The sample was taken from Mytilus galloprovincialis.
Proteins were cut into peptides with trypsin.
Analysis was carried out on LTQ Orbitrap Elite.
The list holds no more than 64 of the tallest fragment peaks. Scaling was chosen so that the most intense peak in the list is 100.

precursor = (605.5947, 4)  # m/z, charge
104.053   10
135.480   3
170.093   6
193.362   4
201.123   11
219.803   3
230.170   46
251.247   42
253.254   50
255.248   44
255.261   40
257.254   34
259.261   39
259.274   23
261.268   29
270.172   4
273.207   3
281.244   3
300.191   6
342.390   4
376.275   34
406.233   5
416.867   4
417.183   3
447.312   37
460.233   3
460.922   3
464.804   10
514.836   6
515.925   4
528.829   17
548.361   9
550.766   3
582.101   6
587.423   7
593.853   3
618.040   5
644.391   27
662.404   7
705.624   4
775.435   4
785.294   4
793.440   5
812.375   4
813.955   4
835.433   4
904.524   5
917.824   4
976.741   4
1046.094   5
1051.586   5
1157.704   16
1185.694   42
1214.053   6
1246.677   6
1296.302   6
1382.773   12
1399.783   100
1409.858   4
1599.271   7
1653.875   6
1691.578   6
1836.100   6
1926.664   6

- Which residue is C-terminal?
  K (lysine).

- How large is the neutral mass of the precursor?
  The value is 2418.350 Da, the product of (m/z − 1.00728) and 4.

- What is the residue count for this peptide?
  Its length is 16 residues.

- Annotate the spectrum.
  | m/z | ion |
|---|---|
| 104.05 | immonium M |
| 230.17 | tag ion |
| 376.28 | y1 |
| 447.31 | y2 |
| 464.80 | b5^2 |
| 528.83 | b6^2 |
| 548.36 | y3 |
| 587.42 | b1 |
| 644.39 | y4-H2O |
| 662.40 | y4 |
| 775.44 | y5-H2O |
| 793.44 | y5 |
| 813.96 | b11^2 |
| 1157.70 | a7 |
| 1185.69 | b7 |
| 1382.77 | b9-NH3 |
| 1399.78 | b9 |

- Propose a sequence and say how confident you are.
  {"(tmt)-K(tmt)VQGGQEVDINMNTAK(tmt)": "near certain"}

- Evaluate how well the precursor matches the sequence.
  Error -0.5 ppm vs. calculated m/z 605.5950.